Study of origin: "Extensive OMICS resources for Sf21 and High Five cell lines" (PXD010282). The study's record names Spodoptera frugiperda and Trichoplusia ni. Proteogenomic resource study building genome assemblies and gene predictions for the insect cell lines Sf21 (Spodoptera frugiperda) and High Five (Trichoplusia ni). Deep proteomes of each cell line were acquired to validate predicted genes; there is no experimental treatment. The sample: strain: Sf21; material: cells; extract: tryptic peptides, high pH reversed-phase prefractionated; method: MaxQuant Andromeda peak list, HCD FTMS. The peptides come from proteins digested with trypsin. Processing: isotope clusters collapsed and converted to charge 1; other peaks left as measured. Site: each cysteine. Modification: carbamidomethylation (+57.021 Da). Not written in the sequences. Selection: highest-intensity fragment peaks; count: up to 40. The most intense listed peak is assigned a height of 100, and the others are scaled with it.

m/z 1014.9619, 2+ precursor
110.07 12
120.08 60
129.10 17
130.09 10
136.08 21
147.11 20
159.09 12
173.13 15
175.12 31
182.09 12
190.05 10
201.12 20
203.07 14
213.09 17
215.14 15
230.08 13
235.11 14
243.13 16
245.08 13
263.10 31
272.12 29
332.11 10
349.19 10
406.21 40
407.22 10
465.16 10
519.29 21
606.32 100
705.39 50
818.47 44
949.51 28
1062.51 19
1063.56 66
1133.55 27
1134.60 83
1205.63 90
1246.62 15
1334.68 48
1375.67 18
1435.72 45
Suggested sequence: FDSDETEAANMLVSLGSSR [99%]
PTMs: none
Formula: C83H133N23O34S
Calculated monoisotopic mass: 2027.9106 Da
Mass error: -0.7 ppm
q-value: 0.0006
Residues whose order the peaks leave open: F1-D2, S3-D4
Fragment matches: 175.12 = y1 +R, 349.19 = y3 +SS, 406.21 = y4 +G, 519.29 = y5 +L, 606.32 = y6 +S, 705.39 = y7 +V, 818.47 = y8 +L, 949.51 = y9 +M, 1063.56 = y10 +N, 1134.60 = y11 +A, 1205.63 = y12 +A, 1334.68 = y13 +E, 1435.72 = y14 +T, 263.10 = b2 +FD, 465.16 = b4 +SD, 235.11 = a2, 173.13 = internal-SL-CO, 201.12 = internal-SL, 203.07 = internal-DS, 245.08 = internal-DE, 272.12 = internal-EAA, 332.11 = internal-SDE, 120.08 = imm(F)